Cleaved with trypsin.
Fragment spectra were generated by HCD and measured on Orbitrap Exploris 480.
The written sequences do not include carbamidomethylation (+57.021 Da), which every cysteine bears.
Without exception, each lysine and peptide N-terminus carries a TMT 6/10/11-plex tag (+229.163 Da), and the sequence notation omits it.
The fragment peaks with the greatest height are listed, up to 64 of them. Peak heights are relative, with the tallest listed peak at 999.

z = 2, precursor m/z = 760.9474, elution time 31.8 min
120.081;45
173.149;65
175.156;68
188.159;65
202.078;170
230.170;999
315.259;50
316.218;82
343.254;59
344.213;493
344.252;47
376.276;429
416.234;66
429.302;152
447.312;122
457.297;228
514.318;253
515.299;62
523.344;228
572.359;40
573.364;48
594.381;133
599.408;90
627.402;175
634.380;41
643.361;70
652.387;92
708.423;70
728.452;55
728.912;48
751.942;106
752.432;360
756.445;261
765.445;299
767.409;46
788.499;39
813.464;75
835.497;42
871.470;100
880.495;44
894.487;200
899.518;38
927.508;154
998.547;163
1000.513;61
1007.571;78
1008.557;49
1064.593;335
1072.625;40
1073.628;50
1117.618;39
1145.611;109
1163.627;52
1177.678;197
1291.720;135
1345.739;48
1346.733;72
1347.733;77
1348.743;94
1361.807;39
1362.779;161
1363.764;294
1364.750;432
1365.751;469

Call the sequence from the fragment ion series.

The precursor has m/z 760.9474 and charge 2+, which gives a neutral mass of 1519.880 Da.

Series: y; read from: C-terminus; start: water plus a proton (19.018):
y1 376.276: +357.258 = K(+229.16)
y2 523.344: +147.068 = F
y3 594.381: +71.037 = A
y4 708.423: +114.042 = N
y5 765.445: +57.022 = G
y6 894.487: +129.042 = E
y7 1007.571: +113.084 = L/I
y8 1064.593: +57.022 = G
y9 1177.678: +113.085 = L/I
From: last y ion; to: whole peptide (MH+); difference: 343.21 = N with the terminal +229.16

b series, N-terminal residue first, counted from a proton (1.007):
b1 344.213: +343.206 = N with the terminal +229.16
b2 457.297: +113.084 = L/I
b3 514.318: +57.021 = G
b4 627.402: +113.084 = L/I
b5 756.445: +129.043 = E
b6 813.464: +57.019 = G
b7 927.508: +114.044 = N
b8 998.547: +71.039 = A
b9 1145.611: +147.064 = F
End of the b ladder to MH+ - H2O: 357.27 = K(+229.16)

The sequence assigned to this spectrum is NLGLEGNAFK, and its computed mass is 1519.876 Da. The steps do not tell L from I, so the letters chosen there are not shown by the ladders.

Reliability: very strong
Identified fragments:
120.081 → immonium F
230.170 → tag ion
316.218 → a1
344.213 → b1
376.276 → y1
429.302 → a2
457.297 → b2
514.318 → b3
523.344 → y2
594.381 → y3
599.408 → a4
627.402 → b4
708.423 → y4
728.452 → a5
751.942 → precursor-H2O++
752.432 → precursor-NH3++
756.445 → b5
765.445 → y5
813.464 → b6
894.487 → y6
899.518 → a7
927.508 → b7
998.547 → b8
1007.571 → y7
1064.593 → y8
1117.618 → a9
1145.611 → b9
1177.678 → y9